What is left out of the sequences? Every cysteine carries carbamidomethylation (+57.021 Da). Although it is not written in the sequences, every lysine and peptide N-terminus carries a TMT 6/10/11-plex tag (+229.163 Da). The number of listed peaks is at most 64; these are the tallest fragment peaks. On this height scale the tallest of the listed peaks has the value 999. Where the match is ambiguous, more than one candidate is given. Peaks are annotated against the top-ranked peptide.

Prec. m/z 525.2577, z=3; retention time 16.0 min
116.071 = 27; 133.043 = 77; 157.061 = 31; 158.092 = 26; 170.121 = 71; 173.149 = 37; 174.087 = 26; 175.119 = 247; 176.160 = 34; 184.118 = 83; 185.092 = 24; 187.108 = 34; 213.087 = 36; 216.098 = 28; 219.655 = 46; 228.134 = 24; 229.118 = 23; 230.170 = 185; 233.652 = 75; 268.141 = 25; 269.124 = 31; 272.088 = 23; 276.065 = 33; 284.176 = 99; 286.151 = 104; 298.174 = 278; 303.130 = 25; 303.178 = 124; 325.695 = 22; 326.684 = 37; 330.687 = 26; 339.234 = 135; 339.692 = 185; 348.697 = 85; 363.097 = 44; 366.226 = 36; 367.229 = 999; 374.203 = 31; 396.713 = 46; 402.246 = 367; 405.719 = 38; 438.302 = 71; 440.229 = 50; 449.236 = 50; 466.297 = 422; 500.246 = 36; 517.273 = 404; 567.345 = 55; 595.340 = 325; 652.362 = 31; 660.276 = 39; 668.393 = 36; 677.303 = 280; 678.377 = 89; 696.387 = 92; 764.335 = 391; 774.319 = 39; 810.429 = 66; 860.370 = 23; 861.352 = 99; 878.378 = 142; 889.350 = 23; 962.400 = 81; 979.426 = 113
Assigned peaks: {"b(1)": 367.229, "b(2)": 466.297, "y(4)": 517.273, "y(6)": 764.335, "y(3)": 402.246, "b(3)": 595.340, "y(5)": 677.303, "b(3)^2": 298.174, "y(1)": 175.119, "b(4)-H2O^2": 339.692, "intact tag": 230.170, "y(7)": 878.378, "a(1)": 339.234, "y(2)": 303.178, "y(8)": 979.426, "y(2)-NH3": 286.151, "y(7)-NH3": 861.352, "b(4)": 696.387, "b(4)-H2O": 678.377, "b(4)^2": 348.697, "b(1)^2": 184.118, "y(8)-NH3": 962.400, "imm(C(cam))": 133.043, "b(2)^2": 233.652, "a(2)": 438.302, "b(5)": 810.429, "a(3)": 567.345, "b(6)^2": 449.236, "b(6)-H2O^2": 440.229, "b(5)-H2O^2": 396.713, "int SCD": 363.097, "y(5)-NH3": 660.276, "b(5)^2": 405.719, "y(4)-NH3": 500.246, "a(4)": 668.393, "int CD": 276.065, "int TN": 216.098, "y(1)-NH3": 158.092, "int TNS": 303.130, "int VQ": 228.134, "int VE": 229.118, "y(7)-H2O": 860.370}
Rank 1: HVETNSCDVQR (near certain, 99%)
Calculated mass: 1572.7517 Da | Mass error: -0.3 ppm | From protein: Villin-1 (Vil1, Q62468) | Position in protein: 128-138 | Species: Mus musculus | Precursor neutral mass: 1572.751 Da | Residues whose order the peaks leave open: none

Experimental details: The origin of the sample is Mus musculus. The sample: strain: C57BL/6N; sex: male and female mixed in TMT set. Proteolysis was carried out with trypsin. The mass spectrometer used was Orbitrap Exploris 240, with HCD as the fragmentation method.